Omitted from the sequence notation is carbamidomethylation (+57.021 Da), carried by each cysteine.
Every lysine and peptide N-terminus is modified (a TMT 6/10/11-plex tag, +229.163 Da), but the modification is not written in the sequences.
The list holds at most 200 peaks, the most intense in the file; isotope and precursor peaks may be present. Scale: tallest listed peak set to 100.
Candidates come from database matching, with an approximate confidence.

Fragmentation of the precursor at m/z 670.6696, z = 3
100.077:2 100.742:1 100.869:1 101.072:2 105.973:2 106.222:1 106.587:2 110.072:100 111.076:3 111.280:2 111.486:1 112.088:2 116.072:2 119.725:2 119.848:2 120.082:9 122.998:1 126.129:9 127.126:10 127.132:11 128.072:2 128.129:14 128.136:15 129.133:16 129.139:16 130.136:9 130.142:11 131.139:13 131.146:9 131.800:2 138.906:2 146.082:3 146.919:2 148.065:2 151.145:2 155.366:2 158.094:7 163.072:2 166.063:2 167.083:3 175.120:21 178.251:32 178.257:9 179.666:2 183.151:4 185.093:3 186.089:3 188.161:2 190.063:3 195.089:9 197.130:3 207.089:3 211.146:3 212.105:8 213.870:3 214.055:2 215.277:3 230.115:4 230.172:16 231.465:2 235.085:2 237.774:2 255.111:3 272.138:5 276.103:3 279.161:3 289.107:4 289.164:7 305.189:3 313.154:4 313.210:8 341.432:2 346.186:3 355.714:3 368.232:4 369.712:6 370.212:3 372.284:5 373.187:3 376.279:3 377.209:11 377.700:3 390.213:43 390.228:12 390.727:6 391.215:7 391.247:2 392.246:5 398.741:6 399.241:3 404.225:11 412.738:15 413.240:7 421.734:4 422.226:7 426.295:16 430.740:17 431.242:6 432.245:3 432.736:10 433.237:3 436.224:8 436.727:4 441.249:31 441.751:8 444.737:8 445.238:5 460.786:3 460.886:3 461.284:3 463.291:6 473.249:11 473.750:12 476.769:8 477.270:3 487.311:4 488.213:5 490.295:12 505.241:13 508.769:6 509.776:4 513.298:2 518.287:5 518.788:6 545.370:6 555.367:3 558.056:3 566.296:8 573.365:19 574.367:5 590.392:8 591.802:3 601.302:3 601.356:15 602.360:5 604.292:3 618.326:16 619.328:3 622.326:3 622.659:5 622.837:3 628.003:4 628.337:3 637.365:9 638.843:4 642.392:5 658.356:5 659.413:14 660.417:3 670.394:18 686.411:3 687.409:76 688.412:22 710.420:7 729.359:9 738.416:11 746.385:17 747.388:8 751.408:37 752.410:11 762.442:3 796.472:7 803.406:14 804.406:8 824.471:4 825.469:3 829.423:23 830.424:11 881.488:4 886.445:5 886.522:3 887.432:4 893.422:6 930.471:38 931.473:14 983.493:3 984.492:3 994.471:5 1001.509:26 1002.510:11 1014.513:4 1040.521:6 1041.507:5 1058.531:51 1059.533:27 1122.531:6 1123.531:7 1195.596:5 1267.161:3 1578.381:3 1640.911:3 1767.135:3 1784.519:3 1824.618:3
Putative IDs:
- M[+15.9949]LFNHGATM[+15.9949]QLDTNR (99%)
Formula: C81[13C]4H137N24[15N]O27S2
Theoretical neutral mass: 2008.9662 Da
Intensity explained: 61%
Cleavages seen: 14 of 14
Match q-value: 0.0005
Organism: Desulfitobacterium hafniense
Residues the ladder does not order: none
Fragment annotation:
y1	175.12
y2	289.16
y3	390.21
y4	505.24
y5	618.33
y6	746.39
y7	893.42
y8	994.47
y10	1122.53
b1	377.21
b2	490.30
b3	637.37
b4	751.41
b5++	444.74
b6++	473.25
b7++	508.77
y1-NH3	158.09
y2-NH3	272.14
y3-NH3	373.19
y4-NH3	488.21
y5-NH3	601.30
y6-NH3	729.36
y7-CH4SO	829.42
y8-CH4SO	930.47
y9-CH4SO	1001.51
y10-CH4SO	1058.53
y11-CH4SO	1195.60
b2-CH4SO	426.30
b3-CH4SO	573.37
b4-CH4SO	687.41
b5-CH4SO	824.47
b5-NH3++	436.22
b6-CH4SO	881.49
internal-GAT-H2O	212.11
internal-GAT	230.12
imm. Q	101.07
imm. H	110.07
imm. R-NH3	112.09
imm. F	120.08
tag ion	230.17
tag reporter	126.13
tag reporter	127.13
tag reporter	127.13
tag reporter	128.13
tag reporter	128.14
tag reporter	129.13
tag reporter	129.14
tag reporter	130.14
tag reporter	130.14
tag reporter	131.14
tag reporter	131.15
imm. H 13C	111.08
y3 13C	391.22
b5-NH3++ 13C	436.73
b5++ 13C	445.24
b6++ 13C	473.75
b3-CH4SO 13C	574.37
y5 13C	619.33
b4-CH4SO 13C	688.41
y6 13C	747.39
b4 13C	752.41
b5-CH4SO 13C	825.47
y7-CH4SO 13C	830.42
y8-CH4SO 13C	931.47
y9-CH4SO 13C	1002.51
y10-CH4SO 13C	1059.53
y10 13C	1123.53

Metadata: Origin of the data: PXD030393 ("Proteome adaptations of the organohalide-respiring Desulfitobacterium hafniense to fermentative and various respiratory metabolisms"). In terms of species, the sample is from Desulfitobacterium hafniense DCB-2. Conditions of this sample: strain: DCB-2; material: cells; extract: OFF-Gel peptide fraction; fraction: 09. The digesting enzyme was trypsin. Instrument and fragmentation method: Orbitrap Fusion Lumos, HCD.